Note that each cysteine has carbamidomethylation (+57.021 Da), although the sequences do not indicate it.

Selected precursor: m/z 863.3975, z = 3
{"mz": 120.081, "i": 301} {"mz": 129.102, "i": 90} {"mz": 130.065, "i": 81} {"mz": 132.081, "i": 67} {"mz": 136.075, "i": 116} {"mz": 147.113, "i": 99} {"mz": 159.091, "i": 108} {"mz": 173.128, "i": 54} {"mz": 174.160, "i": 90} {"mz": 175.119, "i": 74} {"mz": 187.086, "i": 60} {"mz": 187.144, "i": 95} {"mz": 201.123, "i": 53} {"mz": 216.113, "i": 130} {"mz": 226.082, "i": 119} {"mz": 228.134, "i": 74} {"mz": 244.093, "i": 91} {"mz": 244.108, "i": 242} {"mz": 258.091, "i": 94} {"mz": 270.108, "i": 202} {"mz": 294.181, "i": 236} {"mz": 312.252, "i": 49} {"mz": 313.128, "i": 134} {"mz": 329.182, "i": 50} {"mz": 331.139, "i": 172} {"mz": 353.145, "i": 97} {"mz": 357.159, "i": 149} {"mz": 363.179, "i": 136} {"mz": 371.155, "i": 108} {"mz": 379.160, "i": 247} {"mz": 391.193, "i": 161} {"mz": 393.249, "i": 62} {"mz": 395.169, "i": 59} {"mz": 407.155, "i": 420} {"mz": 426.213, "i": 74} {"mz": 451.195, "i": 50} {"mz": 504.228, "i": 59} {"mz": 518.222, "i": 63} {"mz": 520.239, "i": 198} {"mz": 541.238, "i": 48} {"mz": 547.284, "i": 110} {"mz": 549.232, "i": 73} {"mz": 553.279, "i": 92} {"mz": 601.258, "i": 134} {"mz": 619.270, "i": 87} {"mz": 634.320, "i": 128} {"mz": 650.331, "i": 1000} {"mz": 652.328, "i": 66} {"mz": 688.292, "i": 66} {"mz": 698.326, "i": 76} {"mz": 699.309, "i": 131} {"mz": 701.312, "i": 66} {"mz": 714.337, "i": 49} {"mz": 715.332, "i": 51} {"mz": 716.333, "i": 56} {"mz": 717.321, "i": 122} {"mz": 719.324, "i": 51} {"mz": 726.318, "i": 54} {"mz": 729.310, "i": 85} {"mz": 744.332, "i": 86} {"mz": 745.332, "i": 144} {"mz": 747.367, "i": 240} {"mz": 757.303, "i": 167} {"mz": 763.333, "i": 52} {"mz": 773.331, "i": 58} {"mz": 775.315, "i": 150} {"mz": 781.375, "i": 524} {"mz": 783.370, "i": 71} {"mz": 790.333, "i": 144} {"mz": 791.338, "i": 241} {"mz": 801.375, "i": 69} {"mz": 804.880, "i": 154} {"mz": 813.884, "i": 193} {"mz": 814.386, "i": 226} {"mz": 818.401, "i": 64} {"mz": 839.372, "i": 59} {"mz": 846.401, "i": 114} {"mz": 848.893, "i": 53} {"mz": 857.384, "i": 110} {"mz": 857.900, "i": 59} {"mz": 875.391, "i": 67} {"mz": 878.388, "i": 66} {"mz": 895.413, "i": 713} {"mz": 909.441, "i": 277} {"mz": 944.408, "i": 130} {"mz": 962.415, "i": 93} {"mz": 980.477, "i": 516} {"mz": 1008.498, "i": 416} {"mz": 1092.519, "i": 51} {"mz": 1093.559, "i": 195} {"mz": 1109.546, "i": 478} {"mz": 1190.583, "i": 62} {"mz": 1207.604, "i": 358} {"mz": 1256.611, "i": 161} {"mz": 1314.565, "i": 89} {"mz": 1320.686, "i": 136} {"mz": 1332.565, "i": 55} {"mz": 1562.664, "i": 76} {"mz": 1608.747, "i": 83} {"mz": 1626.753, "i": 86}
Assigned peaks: 120.081 [immonium F] | 129.102 [y1-H2O] | 147.113 [y1] | 159.091 [immonium W] | 173.128 [internal-SL-CO] | 201.123 [internal-SL] | 216.113 [a2] | 228.134 [internal-LN] | 244.108 [b2] | 258.091 [internal-PC] | 270.108 [internal-PGD] | 294.181 [y2] | 313.128 [b3-H2O] | 329.182 [internal-TLN] | 331.139 [b3] | 357.159 [internal-PCV] | 371.155 [internal-PGDT] | 391.193 [y6++] | 393.249 [y3] | 426.213 [b4-H2O] | 504.228 [internal-PCVF] | 518.222 [internal-PGDTF] | 541.238 [b5-H2O] | 553.279 [y4] | 619.270 [internal-PGDTFT] | 650.331 [y5] | 699.309 [b7-H2O] | 717.321 [b7] | 781.375 [y6] | 804.880 [y14-H2O++] | 813.884 [y14++] | 814.386 [y14++ 13C] | 848.893 [y15-NH3++] | 857.384 [parent-H2O+++] | 875.391 [b9] | 878.388 [y7-NH3] | 895.413 [y7] | 944.408 [b10-H2O] | 962.415 [b10] | 1008.498 [y8] | 1092.519 [y9-NH3] | 1109.546 [y9] | 1256.611 [y10] | 1314.565 [b14-H2O] | 1332.565 [b14] | 1562.664 [b16-H2O] | 1608.747 [y14-H2O] | 1626.753 [y14]
Sequence: GWSLDGTSASPGDTFTLNMPCVFK
How sure: very high, 99%
PTMs: only the fixed ones | Chemical formula: C114H170N28O37S2 | Intensity explained: 56% | Cleavages seen: 15 of 23 | Observed mass: 2587.171 Da | Peptide ends: one end was not made by the enzyme

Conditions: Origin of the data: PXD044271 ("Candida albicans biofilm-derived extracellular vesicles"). Biological source: Candida albicans. Experimental condition: strain: SC5314; material: biofilm-derived extracellular vesicles; medium: RPMI 1640 with HEPES; time: 48 h biofilm growth. Digestion of the proteins employed trypsin. Mass spectrometer used: Q Exactive HF.